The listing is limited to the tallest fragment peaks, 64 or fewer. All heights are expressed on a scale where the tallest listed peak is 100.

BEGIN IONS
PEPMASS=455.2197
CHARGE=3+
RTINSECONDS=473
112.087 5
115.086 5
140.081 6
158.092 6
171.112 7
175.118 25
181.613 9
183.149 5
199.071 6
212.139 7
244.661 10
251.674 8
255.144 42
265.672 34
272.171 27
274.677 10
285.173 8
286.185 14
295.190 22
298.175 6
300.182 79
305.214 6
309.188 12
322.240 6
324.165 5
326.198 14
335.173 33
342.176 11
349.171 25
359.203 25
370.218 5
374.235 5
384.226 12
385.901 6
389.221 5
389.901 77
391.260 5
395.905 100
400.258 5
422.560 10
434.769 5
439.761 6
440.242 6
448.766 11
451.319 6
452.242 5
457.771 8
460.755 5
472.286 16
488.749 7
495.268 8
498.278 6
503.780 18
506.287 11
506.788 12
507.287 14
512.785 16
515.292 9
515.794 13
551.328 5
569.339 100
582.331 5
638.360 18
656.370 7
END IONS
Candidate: (+304.21)-S(+79.97)RS(+79.97)PLSPR
Match probability: 0.99
Modified residues: a TMTpro tag on the N-terminus, phosphorylation on S1 and phosphorylation on S3 | Elemental formula: C45[13C]7H93N15[15N]2O21P2 | Calculated monoisotopic mass: 1362.6383 Da
Fragment annotation: y1 +R 175.118 | y2 +P 272.171 | y3 +S 359.203 | y4 +L 472.286 | y5 +P 569.339 | y5(2+) 285.173 | y1-NH3 158.092 | y2-NH3 255.144 | y3-NH3 342.176 | y5-H2O 551.328 | y6-H3PO4 638.360 | b2-H3PO4(2+) 265.672 | b3-H3PO4(2+) 349.171 | precursor-H3PO4(3+) 422.560 | PLS internal 298.175 | immonium R-NH3 112.087 | tag ion 305.214

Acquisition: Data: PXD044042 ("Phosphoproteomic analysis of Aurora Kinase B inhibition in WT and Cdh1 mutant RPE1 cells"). Source organism: Homo sapiens. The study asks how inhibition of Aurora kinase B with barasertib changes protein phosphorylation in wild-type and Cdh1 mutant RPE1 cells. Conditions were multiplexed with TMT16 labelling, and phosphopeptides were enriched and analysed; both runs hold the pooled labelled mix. Sample conditions: strain: RPE1; material: cells; tmt mix: wild type and Cdh1 mutant, barasertib and untreated. The enzyme used for digestion was trypsin. Instrument: Orbitrap Eclipse; fragmentation: HCD.